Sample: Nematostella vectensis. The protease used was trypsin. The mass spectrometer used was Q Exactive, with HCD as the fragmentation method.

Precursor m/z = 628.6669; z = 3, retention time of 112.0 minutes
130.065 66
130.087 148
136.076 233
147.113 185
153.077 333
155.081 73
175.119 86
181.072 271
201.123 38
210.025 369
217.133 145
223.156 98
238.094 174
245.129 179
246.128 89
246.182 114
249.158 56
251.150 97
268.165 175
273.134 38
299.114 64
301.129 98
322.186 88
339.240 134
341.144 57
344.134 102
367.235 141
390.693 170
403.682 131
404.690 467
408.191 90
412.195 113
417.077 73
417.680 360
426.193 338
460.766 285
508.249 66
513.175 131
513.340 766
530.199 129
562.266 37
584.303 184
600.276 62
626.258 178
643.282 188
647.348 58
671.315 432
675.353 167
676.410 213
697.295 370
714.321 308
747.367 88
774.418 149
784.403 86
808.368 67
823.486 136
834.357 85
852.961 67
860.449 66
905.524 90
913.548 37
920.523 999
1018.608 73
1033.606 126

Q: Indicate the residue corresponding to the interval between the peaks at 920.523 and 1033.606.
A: Spacing 113.083 -> leucine or isoleucine (L/I), residue mass 113.084.

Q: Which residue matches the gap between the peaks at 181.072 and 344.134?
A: Difference 163.062, in line with tyrosine (Y) (residue mass 163.063).

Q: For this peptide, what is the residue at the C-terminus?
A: K, lysine.

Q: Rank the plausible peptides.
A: [Carbamyl]-HYADLAHLPFYPGLVK
Confidence in the match: good

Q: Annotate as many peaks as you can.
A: 130.087 y1-NH3; 136.076 imm Y; 147.113 y1; 153.077 a1; 155.081 internal PG; 181.072 b1; 217.133 internal PF-CO; 223.156 internal HL-CO; 245.129 internal PF; 246.182 y2; 251.150 internal HL; 268.165 internal PGL; 322.186 internal LAH; 344.134 b2; 367.235 internal PGLV; 408.191 internal PFY; 426.193 b7^2; 460.766 y8^2; 513.340 y5; 530.199 b4; 562.266 internal PFYPG; 643.282 b5; 675.353 internal PFYPGL; 676.410 y6; 714.321 b6; 920.523 y8; 1033.606 y9